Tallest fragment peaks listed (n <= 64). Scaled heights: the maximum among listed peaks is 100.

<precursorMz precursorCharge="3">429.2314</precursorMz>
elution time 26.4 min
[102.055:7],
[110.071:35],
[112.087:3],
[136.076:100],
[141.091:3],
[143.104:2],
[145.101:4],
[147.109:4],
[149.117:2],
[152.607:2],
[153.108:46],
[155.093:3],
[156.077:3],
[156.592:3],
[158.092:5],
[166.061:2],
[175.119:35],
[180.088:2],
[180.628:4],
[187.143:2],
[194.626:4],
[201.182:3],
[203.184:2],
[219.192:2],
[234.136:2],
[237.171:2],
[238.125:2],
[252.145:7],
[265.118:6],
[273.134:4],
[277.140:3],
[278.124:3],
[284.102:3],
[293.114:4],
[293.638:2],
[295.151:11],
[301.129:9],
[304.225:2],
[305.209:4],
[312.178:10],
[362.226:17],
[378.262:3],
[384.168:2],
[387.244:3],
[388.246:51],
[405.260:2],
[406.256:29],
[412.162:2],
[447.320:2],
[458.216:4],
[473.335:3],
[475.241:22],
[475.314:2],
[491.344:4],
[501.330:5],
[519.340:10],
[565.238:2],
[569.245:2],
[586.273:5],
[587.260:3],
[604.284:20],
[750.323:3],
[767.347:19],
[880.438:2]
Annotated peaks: 102.055 [E immonium] | 110.071 [H immonium] | 112.087 [R-NH3 immonium] | 136.076 [Y immonium] | 156.592 [y2 2+] | 158.092 [y1-NH3] | 175.119 [y1] | 238.125 [y3 2+] | 265.118 [int. YE-CO] | 273.134 [int. YH-CO] | 293.114 [int. YE] | 293.638 [y4-H2O 2+] | 295.151 [y2-NH3] | 301.129 [int. YH] | 312.178 [y2] | 378.262 [a1] | 406.256 [b1] | 458.216 [y3-NH3] | 475.241 [y3] | 491.344 [a2] | 501.330 [b2-H2O] | 519.340 [b2] | 586.273 [y4-H2O] | 587.260 [y4-NH3] | 604.284 [y4] | 750.323 [y5-NH3] | 767.347 [y5] | 880.438 [y6]
Peptide candidates:
* (+304.21)-TIYEYHR, near certain, 99%
Modified residues: an iTRAQ 8-plex tag on the N-terminus
Calculated mass: 1284.6769 Da
Precursor mass error: -3.5 ppm
Cleavages seen: 6 of 6
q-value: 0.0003
Neutral mass: 1284.672 Da

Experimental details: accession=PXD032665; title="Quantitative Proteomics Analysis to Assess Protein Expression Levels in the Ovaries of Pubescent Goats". Sample source (organism): Capra hircus. Sample conditions: strain: Anhui white goat; material: ovary; itraq mix: prepubertal and pubertal ovaries. Proteolysis was carried out with trypsin. The instrument used was Q Exactive HF.